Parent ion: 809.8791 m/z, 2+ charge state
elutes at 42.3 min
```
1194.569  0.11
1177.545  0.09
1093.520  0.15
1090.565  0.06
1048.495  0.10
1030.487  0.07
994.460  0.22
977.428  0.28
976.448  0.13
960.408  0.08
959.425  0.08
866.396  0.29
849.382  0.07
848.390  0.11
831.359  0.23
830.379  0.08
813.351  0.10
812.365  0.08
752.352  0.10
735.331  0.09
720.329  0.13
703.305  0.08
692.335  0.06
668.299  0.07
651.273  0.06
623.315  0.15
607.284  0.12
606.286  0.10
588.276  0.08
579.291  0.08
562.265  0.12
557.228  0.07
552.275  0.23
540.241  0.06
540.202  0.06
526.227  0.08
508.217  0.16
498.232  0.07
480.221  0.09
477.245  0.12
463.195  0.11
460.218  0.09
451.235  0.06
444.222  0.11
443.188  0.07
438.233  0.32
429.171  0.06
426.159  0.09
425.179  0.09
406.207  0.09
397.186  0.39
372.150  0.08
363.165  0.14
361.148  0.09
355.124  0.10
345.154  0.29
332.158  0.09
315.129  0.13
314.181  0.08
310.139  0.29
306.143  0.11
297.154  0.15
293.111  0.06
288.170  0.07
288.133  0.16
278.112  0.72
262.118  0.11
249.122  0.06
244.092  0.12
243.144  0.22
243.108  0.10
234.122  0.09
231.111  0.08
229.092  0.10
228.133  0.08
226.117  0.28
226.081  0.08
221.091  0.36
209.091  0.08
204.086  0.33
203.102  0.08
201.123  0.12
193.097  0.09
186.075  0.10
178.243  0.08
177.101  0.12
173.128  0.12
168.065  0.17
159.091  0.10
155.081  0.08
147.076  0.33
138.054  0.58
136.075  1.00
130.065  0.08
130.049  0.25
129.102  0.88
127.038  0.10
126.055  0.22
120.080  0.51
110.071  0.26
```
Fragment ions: 147.076 -> y1, 310.139 -> y2, 438.233 -> y3, 552.275 -> y4, 623.315 -> y5, 752.352 -> y6, 866.396 -> y7, 994.460 -> y8, 1093.520 -> y9, 1194.569 -> y10, 221.091 -> b2, 278.112 -> b3, 425.179 -> b4, 526.227 -> b5, 130.049 -> y1-NH3, 293.111 -> y2-NH3, 606.286 -> y5-NH3, 735.331 -> y6-NH3, 848.390 -> y7-H2O, 976.448 -> y8-H2O, 977.428 -> y8-NH3, 1177.545 -> y10-NH3, 508.217 -> b5-H2O, 607.284 -> b6-H2O, 849.382 -> b8-H2O, 193.097 -> a2, 397.186 -> a4, 498.232 -> a5, 173.128 -> int(TV-CO), 201.123 -> int(TV), 226.081 -> int(NE-H2O), 228.133 -> int(VQ), 231.111 -> int(FT-H2O), 243.108 -> int(QN), 243.144 -> int(NK), 244.092 -> int(NE), 249.122 -> int(FT), 262.118 -> int(GGF), 288.133 -> int(GFT-H2O), 306.143 -> int(GFT), 314.181 -> int(ANK), 315.129 -> int(NEA), 363.165 -> int(GGFT), 372.150 -> int(QNE), 406.207 -> int(NKY), 429.171 -> int(NEAN), 443.188 -> int(QNEA), 477.245 -> int(ANKY), 120.080 -> imm(F), 136.075 -> imm(Y)
Peptide: YGGFTVQNEANKYQ (99%)
Formula: C72H103N19O24
Calculated monoisotopic mass: 1617.7423 Da
Cleavages seen: 12 of 13
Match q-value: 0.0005
From protein: Fibrinogen beta chain (FGB, P02675)
Neutral mass: 1617.744 Da
Order taken from the database: Y1-G2

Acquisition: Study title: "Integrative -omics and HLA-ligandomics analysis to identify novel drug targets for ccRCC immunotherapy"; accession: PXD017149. Organism(s): Homo sapiens. Sample conditions: material: tumor tissue; clinical group: clear cell renal cell carcinoma; extract: HLA class II peptides (Tü39 and L243 immunoprecipitation). Enzyme: none (no digestion step). MS/MS on LTQ Orbitrap, fragmentation by HCD.